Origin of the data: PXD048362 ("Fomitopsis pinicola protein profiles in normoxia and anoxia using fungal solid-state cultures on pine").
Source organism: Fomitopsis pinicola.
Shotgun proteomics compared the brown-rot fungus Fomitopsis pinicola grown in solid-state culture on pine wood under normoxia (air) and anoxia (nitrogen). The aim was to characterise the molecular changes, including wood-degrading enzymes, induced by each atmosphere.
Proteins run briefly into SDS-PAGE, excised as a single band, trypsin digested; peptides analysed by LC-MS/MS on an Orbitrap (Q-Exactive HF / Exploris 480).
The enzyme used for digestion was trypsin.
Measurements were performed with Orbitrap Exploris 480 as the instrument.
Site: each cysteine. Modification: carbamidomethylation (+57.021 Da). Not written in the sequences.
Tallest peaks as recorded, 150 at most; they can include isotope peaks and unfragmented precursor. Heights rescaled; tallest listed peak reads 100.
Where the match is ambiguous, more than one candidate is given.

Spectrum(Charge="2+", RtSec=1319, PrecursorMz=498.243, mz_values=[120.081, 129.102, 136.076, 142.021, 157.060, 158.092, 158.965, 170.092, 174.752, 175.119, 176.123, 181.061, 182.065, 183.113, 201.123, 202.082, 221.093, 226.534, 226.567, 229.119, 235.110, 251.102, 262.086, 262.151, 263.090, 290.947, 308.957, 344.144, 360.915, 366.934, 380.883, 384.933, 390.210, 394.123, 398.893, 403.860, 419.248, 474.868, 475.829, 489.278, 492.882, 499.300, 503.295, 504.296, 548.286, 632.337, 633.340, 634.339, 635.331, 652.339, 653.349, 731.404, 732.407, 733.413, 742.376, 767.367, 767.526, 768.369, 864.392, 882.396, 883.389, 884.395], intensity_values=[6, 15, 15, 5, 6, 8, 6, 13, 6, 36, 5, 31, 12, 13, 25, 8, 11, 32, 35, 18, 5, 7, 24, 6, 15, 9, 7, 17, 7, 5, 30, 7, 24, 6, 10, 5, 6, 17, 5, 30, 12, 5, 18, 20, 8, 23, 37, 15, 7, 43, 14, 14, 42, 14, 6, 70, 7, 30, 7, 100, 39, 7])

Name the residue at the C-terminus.
The residue is arginine (R).

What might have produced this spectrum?
IDDYVQSR, 0.99

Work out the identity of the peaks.
882.396 y7; 767.367 y6; 652.339 y5; 175.119 y1; 768.369 y6 M+1; 489.278 y4; 201.123 a2; 390.210 y3; 229.119 b2; 344.144 b3; 136.076 immonium Y; 653.349 y5 M+1; 158.092 y1-NH3; 864.392 y7-H2O; 394.123 internal-DDY; 262.151 y2; 176.123 y1 M+1